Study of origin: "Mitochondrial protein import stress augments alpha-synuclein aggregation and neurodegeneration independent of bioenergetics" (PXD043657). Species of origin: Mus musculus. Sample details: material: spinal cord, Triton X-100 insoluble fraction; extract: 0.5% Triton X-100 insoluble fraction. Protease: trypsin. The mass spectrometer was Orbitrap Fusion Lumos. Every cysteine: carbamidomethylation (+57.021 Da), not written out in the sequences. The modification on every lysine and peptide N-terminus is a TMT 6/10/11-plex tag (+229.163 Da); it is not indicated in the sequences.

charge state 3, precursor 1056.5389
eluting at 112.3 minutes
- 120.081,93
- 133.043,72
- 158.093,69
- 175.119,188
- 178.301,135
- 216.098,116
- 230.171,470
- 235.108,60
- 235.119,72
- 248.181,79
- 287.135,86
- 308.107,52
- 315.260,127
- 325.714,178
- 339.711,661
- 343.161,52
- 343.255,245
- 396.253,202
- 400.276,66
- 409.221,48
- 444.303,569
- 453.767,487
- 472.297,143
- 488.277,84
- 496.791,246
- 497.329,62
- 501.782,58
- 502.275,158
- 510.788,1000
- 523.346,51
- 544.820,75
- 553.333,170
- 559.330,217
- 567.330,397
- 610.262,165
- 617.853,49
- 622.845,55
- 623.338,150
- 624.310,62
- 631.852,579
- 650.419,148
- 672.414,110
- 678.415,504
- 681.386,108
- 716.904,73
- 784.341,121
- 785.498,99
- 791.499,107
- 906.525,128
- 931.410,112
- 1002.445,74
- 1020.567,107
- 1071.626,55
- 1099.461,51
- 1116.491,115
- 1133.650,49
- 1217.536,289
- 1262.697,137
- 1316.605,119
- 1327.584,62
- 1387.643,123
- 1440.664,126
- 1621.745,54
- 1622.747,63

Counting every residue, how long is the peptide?
Its length is 26 residues.

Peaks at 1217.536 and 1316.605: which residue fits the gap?
Taking the difference yields 99.069, in agreement with valine (V), residue mass 99.068.

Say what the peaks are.
175.119	y1 +R
409.221	y3 +FS
624.310	y5 +SQ
784.341	y6 +C
931.410	y7 +F
1002.445	y8 +A
1116.491	y9 +N
1217.536	y10 +T
1316.605	y11 +V
1387.643	y12 +A
1621.745	y14 +SF
343.255	b1 +L
444.303	b2 +T
678.415	b4 +PH
339.711	b4++
791.499	b5 +I
396.253	b5++
906.525	b6 +D
453.767	b6++
1020.567	b7 +N
510.788	b7++
1133.650	b8 +L
567.330	b8++
1262.697	b9 +E
631.852	b9++
681.386	b10++ +V
716.904	b11++ +A
158.093	y1-NH3
1099.461	y9-NH3
523.346	b3-H2O
501.782	b7-H2O++
502.275	b7-NH3++
622.845	b9-H2O++
623.338	b9-NH3++
315.260	a1
650.419	a4
216.098	TN internal
235.108	SF internal
235.119	PH internal
287.135	TNA internal
308.107	FC internal
343.161	IDN internal
120.081	imm(F)
133.043	imm(C(cam))
230.171	whole tag
1622.747	y14 isotope

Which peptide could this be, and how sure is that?
  LTPHIDNLEVANSFAVTNAFCSQFSR (0.99)

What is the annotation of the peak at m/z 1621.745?
m/z 1621.745 corresponds to y14, i.e. the last 14 residues (SFAVTNAFCSQFSR), charge 1+.

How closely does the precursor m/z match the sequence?
We calculate m/z 1056.5309, so the error is +7.6 ppm.

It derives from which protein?
Glutamate receptor 2 (Gria2, P23819), residues 58 to 83.